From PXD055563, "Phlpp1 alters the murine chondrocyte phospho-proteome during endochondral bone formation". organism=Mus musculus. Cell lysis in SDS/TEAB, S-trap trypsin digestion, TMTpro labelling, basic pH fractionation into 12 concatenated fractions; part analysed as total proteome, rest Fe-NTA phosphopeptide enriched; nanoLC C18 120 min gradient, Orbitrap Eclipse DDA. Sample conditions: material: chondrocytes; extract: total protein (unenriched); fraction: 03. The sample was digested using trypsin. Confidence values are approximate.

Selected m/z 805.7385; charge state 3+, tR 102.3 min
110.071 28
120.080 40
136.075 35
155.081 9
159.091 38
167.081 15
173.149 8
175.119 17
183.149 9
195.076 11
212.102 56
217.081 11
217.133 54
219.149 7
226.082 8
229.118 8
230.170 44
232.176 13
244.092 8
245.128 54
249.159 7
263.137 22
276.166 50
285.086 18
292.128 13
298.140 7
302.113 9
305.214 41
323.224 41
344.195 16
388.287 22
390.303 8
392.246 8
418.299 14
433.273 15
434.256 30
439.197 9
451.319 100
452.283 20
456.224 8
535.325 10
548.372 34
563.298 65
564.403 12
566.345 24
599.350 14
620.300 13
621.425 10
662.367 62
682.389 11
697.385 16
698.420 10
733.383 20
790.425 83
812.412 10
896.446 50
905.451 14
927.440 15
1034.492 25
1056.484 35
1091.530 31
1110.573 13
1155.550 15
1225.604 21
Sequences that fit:
1. (tmtpro)-EEVQWDVDTIYLTQDTR - 0.99
Mods: a TMTpro tag on the N-terminus; Monoisotopic mass: 2414.1926 Da; Cleavages seen: 12 of 16; Source protein: F-actin-uncapping protein LRRC16A (Carmil1, Q6EDY6); Location: 176-192
Matched peaks:
* 175.119 = y1
* 276.166 = y2
* 620.300 = y5
* 733.383 = y6
* 896.446 = y7
* 1110.573 = y9
* 1225.604 = y10
* 434.256 = b1
* 563.298 = b2
* 662.367 = b3
* 790.425 = b4
* 1091.530 = b6
* 136.075 = imm. Y
* 159.091 = imm. W
* 305.214 = intact tag